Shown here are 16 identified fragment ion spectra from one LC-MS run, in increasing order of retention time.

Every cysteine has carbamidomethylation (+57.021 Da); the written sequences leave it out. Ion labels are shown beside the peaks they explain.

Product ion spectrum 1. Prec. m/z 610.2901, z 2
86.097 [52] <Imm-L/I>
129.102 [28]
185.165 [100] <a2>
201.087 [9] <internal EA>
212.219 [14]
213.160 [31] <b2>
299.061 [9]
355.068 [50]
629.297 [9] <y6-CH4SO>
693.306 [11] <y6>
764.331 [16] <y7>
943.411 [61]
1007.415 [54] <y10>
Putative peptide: LVGGEAAM(ox)DNAR
Est. probability: 90%
Bond coverage: 3 of 11
Observed mass: 1218.566 Da

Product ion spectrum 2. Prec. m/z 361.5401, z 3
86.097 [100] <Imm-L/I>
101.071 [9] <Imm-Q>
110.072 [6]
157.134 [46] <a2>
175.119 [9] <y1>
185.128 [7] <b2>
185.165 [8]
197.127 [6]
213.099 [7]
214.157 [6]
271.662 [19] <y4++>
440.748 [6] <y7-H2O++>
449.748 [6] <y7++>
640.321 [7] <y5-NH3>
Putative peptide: ALQIDNRPR
Est. probability: 90%
Bond coverage: 3 of 8
Source protein: Ribosomal RNA small subunit methyltransferase I (rsmI, A0AAJ5SGU0)
Observed mass: 1081.598 Da

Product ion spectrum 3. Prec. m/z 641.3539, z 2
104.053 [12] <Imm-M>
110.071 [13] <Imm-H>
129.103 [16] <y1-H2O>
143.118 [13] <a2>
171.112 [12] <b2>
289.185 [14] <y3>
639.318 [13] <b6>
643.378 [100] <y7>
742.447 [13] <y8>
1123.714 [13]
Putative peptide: AVMTHVPGTVAAK
Est. probability: 90%
Bond coverage: 4 of 12
Observed mass: 1280.693 Da

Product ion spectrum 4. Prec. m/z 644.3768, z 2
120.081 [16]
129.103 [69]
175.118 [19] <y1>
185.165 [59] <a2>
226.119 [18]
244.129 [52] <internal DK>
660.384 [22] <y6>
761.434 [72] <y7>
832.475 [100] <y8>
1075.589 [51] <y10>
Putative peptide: VIDKATMAAVIR
Est. probability: 90%
Bond coverage: 5 of 11
Observed mass: 1286.739 Da

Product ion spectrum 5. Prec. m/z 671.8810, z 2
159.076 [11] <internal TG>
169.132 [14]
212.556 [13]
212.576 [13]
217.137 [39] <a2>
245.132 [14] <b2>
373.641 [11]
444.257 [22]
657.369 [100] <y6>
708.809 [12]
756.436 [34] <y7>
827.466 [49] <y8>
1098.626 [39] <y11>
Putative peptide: IMTGLAVPTNIGR
Est. probability: 90%
Bond coverage: 4 of 12
Observed mass: 1341.747 Da

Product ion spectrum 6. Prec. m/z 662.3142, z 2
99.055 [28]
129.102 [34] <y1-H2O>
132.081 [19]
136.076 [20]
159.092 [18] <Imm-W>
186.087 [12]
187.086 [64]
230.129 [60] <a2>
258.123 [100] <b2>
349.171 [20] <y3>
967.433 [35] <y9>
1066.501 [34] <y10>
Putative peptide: AWVDEFGAVSDK
Est. probability: 90%
Bond coverage: 3 of 11
Observed mass: 1322.614 Da

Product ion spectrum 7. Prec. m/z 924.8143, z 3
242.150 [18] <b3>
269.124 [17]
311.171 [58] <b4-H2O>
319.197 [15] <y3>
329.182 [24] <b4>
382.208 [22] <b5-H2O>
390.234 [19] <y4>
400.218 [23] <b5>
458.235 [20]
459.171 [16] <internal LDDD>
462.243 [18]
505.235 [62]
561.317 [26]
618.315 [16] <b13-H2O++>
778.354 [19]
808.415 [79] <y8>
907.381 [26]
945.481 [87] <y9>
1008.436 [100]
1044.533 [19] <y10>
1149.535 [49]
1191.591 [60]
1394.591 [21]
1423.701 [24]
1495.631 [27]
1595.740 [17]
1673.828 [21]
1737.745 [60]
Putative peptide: AGISALDDDLKGPSAVAFVHGDFVATAK
Est. probability: 90%
Bond coverage: 8 of 27
Source protein: 50S ribosomal protein L10 (rplJ, A0ACD4B453)
Observed mass: 2771.421 Da
Apparently also in the isolation window: AVGTFPGGIHVELTGDDVTECLGGSER, charge 3, m/z 925.11; its peaks: 505.235 (y5), 778.354 (y7), 1008.436 (y9), 1394.591 (y13), 1495.631 (y14), 1737.745 (y16)

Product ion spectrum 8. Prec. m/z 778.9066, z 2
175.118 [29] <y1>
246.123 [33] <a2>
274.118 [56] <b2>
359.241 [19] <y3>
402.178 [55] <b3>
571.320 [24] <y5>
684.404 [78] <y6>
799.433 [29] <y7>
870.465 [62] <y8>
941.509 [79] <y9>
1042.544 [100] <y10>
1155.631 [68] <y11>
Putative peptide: SWQLTAADLPDLAR
Est. probability: 99%
Bond coverage: 10 of 13
Observed mass: 1555.799 Da

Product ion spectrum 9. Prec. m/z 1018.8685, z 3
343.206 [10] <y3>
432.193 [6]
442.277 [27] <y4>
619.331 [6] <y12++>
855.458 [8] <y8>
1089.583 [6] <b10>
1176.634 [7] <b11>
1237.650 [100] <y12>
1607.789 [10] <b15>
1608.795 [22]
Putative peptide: LVELLGHPTESPYGNPIPGLDQLGDVPAR
Est. probability: 90%
Bond coverage: 7 of 28
Observed mass: 3053.584 Da

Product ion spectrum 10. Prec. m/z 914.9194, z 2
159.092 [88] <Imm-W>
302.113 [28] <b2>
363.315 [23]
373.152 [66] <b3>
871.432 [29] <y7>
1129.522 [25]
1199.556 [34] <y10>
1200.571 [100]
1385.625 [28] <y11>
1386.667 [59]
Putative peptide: WDAAWAEQGTYLFDR
Est. probability: 90%
Bond coverage: 5 of 14
Source protein: Valine--tRNA ligase (valS, A0AAD3X5E4)
Observed mass: 1827.824 Da

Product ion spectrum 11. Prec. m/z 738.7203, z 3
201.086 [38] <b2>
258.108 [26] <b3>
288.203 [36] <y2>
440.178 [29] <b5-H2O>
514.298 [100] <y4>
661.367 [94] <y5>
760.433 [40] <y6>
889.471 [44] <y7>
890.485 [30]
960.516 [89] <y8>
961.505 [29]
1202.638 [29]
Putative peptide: EAGEALSVGVVGNAAEVFPELR
Est. probability: 90%
Bond coverage: 8 of 21
Source protein: Urocanate hydratase (hutU, A0AAJ6ANV2)
Observed mass: 2213.139 Da

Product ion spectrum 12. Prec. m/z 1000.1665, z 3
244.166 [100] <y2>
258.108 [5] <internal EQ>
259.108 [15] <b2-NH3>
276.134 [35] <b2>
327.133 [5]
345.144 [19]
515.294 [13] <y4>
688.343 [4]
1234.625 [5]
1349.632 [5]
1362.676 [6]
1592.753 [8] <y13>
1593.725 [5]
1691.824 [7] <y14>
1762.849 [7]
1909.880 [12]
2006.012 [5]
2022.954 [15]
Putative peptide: FQSEQILFSNLVNEDSQILYDRDPK
Est. probability: 90%
Bond coverage: 5 of 24
Observed mass: 2997.478 Da

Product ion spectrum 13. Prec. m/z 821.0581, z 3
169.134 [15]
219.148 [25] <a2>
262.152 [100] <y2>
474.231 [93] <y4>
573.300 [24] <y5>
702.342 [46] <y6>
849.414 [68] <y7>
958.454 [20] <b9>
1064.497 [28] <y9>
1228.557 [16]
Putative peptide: FVDPVDGEVYLYSQFEVPDSR
Est. probability: 90%
Bond coverage: 7 of 20
Observed mass: 2460.152 Da

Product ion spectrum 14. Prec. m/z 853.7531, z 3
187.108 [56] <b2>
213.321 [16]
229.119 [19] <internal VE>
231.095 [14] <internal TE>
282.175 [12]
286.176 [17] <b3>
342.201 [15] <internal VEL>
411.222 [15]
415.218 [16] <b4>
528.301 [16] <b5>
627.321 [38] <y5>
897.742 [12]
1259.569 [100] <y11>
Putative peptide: SVVELILTEMGQPADAYDHVTDR
Est. probability: 90%
Bond coverage: 6 of 22
Observed mass: 2558.237 Da

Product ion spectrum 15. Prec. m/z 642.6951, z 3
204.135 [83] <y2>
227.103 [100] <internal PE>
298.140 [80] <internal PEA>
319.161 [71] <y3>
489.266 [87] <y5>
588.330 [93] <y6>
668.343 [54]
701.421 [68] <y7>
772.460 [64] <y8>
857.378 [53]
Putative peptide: GFIQQAVPEALALVGLDGK
Est. probability: 90%
Bond coverage: 6 of 18
Source protein: Cell division ATP-binding protein FtsE (ftsE, A0A4Y4B7T2)
Observed mass: 1925.063 Da

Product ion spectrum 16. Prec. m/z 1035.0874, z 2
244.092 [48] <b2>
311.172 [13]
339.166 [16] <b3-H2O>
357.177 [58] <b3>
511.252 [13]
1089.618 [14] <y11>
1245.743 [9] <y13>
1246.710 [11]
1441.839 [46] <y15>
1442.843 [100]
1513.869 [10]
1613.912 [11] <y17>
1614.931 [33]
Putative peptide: ENLVTAPVGVAAGEVIALFAK
Est. probability: 90%
Bond coverage: 6 of 20
Source protein: IMP dehydrogenase (guaB, A0ACD4B9H0)
Observed mass: 2068.160 Da

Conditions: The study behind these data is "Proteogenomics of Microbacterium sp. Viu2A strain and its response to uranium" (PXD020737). The sample derives from Microbacterium sp. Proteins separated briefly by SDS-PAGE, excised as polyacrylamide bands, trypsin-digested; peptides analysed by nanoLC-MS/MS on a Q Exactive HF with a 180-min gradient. Conditions of this sample: strain: Viu2A. Protease: trypsin. Measured on Q Exactive HF.